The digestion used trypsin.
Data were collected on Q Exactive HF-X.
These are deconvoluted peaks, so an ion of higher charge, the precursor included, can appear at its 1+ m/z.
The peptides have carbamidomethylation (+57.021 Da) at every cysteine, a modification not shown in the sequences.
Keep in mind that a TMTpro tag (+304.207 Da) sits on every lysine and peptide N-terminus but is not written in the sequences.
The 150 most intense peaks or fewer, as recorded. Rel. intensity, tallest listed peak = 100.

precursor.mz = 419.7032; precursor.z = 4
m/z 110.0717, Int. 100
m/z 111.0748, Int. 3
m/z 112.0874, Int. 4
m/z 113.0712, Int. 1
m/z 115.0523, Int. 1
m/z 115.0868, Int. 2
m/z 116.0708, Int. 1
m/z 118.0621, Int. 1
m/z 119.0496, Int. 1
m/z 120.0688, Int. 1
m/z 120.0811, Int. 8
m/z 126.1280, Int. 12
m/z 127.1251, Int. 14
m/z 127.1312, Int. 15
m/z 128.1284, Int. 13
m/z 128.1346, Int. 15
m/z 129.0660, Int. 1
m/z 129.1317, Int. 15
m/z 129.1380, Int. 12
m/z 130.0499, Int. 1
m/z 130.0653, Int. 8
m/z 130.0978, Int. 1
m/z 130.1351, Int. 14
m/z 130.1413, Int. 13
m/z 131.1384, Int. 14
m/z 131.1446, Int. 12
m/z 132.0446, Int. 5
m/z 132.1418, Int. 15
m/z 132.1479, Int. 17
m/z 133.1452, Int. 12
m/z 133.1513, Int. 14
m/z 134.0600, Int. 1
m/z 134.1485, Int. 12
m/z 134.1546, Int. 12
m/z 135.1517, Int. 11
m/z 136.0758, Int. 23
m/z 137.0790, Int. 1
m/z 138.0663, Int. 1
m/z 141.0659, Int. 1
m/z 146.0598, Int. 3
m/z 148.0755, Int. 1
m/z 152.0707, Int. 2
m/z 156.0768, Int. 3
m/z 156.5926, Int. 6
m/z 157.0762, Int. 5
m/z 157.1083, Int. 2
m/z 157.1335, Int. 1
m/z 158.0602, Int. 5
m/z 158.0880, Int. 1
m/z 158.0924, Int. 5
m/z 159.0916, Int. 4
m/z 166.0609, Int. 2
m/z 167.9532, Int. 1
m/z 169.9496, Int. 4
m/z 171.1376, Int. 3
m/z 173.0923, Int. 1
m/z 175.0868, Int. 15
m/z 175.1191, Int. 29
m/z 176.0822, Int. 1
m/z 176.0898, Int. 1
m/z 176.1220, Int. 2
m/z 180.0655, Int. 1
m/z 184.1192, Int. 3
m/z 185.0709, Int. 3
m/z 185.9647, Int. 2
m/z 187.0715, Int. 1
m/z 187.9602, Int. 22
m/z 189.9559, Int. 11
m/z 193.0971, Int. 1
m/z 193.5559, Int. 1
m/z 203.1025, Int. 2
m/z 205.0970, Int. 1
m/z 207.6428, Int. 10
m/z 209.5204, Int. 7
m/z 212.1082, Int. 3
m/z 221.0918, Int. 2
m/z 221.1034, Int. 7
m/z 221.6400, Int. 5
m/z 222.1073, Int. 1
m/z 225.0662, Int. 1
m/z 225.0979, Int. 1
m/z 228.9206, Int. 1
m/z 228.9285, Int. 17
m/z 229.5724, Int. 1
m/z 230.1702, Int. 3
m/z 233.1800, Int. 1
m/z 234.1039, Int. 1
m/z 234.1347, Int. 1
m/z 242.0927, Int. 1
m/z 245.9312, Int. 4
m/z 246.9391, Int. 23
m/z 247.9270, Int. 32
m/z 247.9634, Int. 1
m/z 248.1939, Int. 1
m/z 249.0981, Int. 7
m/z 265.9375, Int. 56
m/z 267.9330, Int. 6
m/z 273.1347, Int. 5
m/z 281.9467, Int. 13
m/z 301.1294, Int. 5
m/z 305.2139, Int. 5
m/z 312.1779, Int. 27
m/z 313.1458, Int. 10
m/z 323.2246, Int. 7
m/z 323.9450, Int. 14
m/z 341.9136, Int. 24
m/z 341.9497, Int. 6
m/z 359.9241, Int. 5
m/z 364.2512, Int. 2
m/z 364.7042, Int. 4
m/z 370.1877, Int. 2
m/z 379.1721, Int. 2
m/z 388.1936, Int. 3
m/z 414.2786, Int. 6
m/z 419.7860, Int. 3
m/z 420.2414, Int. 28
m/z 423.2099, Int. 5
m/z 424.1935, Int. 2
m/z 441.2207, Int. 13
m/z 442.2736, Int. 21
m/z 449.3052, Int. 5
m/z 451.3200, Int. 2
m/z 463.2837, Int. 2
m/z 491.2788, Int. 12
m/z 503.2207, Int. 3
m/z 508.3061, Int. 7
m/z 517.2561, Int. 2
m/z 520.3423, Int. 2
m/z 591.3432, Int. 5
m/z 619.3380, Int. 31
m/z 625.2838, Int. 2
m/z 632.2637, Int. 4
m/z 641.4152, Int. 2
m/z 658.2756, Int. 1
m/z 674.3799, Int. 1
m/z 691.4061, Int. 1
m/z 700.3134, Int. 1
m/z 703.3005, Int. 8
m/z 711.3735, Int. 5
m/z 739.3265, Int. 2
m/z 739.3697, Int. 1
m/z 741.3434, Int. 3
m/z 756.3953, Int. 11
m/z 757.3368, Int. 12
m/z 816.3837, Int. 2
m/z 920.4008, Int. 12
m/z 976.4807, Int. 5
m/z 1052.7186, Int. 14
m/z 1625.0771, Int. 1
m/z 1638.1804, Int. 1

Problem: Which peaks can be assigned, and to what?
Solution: y1 175.1191 | y2 312.1779 | y2++ 156.5926 | y3 441.2207 | y5 700.3134 | y6 757.3368 | y6++ 379.1721 | y7 920.4008 | b2 491.2788 | b3 619.3380 | b4 756.3953 | b6 976.4807 | b7++ 517.2561 | y1-H2O 157.1083 | y1-NH3 158.0924 | y3-H2O 423.2099 | y3-NH3 424.1935 | y3-H2O++ 212.1082 | y4-H2O 625.2838 | y4-H2O++ 313.1458 | y6-H2O 739.3265 | b4-NH3 739.3697 | b4-NH3++ 370.1877 | a2 463.2837 | a3 591.3432 | int. YG-CO 193.0971 | int. YG 221.0918 | int. HY-CO 273.1347 | int. HY 301.1294 | Imm-H 110.0717 | Imm-R-NH3 112.0874 | Imm-Y 136.0758 | Imm-W 159.0916 | intact tag 305.2139 | reporter ion 126.1280 | reporter ion 127.1251 | reporter ion 127.1312 | reporter ion 128.1284 | reporter ion 128.1346 | reporter ion 129.1317 | reporter ion 129.1380 | reporter ion 130.1351 | reporter ion 130.1413 | reporter ion 131.1384 | reporter ion 131.1446 | reporter ion 132.1418 | reporter ion 132.1479 | reporter ion 133.1452 | reporter ion 133.1513 | reporter ion 134.1485 | reporter ion 134.1546 | reporter ion 135.1517 | Imm-H 13C 111.0748 | Imm-Y 13C 137.0790 | y1 13C 176.1220

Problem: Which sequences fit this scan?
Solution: DAQHYGGW(ox)EHR
How sure: high

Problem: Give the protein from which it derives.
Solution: Neutral alpha-glucosidase AB (GANAB, Q14697), residues 559 to 569.